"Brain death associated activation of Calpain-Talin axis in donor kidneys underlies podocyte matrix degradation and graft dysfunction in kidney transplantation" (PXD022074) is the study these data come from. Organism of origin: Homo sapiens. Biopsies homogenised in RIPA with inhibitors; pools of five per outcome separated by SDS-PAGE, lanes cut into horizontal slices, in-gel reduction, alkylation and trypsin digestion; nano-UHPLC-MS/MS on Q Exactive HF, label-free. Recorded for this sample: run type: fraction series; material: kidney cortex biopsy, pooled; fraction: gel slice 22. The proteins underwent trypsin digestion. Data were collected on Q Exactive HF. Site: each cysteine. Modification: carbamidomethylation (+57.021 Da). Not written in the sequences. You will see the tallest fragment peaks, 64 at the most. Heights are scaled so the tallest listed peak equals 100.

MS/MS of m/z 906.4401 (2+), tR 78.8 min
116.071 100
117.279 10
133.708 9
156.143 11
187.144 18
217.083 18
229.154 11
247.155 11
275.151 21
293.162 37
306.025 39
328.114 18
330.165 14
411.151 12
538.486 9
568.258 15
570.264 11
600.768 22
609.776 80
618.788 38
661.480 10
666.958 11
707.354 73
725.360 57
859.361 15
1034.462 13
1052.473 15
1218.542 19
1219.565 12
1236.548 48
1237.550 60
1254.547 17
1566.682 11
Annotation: y1+ +P (116.071) | y2+ +L (229.154) | b2+ +[+42.0106]-LH (293.162) | b6+ (725.360) | b9+ +PDD (1052.473) | b11+ +TT (1254.547) | b2-H2O+ (275.151) | b6-H2O+ (707.354) | b9-H2O+ (1034.462) | b10-H2O++ (568.258) | b11-H2O+ (1236.548) | b11-H2O++ (618.788) | int DT (217.083) | int DPD (328.114) | int ITD (330.165) | b11-H2O+ 13C (1237.550)
Shortlist: {"[+42.0106]-LHFGIDPDDTTITDLP": "uncertain, 40%", "something unlisted": "uncertain, 60%"}
Neutral mass: 1810.866 Da